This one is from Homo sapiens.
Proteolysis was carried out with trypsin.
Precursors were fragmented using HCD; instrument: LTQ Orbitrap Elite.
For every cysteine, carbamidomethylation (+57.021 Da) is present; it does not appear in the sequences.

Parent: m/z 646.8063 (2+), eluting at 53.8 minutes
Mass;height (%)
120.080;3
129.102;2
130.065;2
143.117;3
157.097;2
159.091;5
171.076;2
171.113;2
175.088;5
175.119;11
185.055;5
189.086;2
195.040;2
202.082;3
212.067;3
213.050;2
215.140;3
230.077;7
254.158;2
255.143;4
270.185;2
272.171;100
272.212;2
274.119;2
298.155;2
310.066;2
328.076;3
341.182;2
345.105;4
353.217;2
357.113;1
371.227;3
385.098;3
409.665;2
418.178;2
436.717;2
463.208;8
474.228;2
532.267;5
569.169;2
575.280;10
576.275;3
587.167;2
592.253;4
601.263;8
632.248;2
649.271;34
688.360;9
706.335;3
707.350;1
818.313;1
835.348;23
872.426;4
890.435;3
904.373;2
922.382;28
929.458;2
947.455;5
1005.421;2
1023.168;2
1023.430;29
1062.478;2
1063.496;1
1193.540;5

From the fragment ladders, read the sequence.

For the precursor at m/z 646.8063 in charge state 2+, the neutral mass is 1291.598 Da.

y series (read from the C-terminus; start 19.018, water plus a proton):
y1 175.119: +156.101 = R
y ion 463.208: +288.089 = a gap that fits C(+57.02) + Q (order open)
y ion 592.253: +129.045 = E
y ion 649.271: +57.018 = G
y ion 835.348: +186.077 = W
y ion 922.382: +87.034 = S
y ion 1023.430: +101.048 = T
y ion 1193.540: +170.110 = a gap that fits A + V, or G + L/I (order open)
Delta mass, final y ion to intact peptide (MH+): 99.07 = V

From the N-terminus, the b series, with one proton (1.007) as its origin:
b ion 157.097: +156.090 = a gap that fits R, or G + V (order open)
b ion 270.185: +113.088 = L/I
b ion 371.227: +101.042 = T

The complement of y 1193.540 lies 57.02 from b 157.097: G

Combined: VGLTSWGE<gap 288.089>R. These steps give only the mass of each gap. I and L are not distinguished.

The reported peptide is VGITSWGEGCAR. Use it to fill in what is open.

GC(+57.02)A accounts for the 288.089 gap (calc. 288.089).
Peptide mass: 1291.598 Da (calculated).

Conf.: very strong, 99%
Assigned peaks:
129.102 → a2+
143.117 → internal GI-CO
157.097 → b2+
159.091 → imm W
171.076 → internal TS-H2O
171.113 → internal GI
175.119 → y1+
189.086 → internal TS
215.140 → internal IT
270.185 → b3+
274.119 → internal SW
353.217 → b4-H2O+
371.227 → b4+
409.665 → y7-NH3++
418.178 → y7++
463.208 → y4+
592.253 → y5+
632.248 → y6-NH3+
649.271 → y6+
835.348 → y7+
904.373 → y8-H2O+
922.382 → y8+
1005.421 → y9-H2O+
1023.430 → y9+
1193.540 → y11+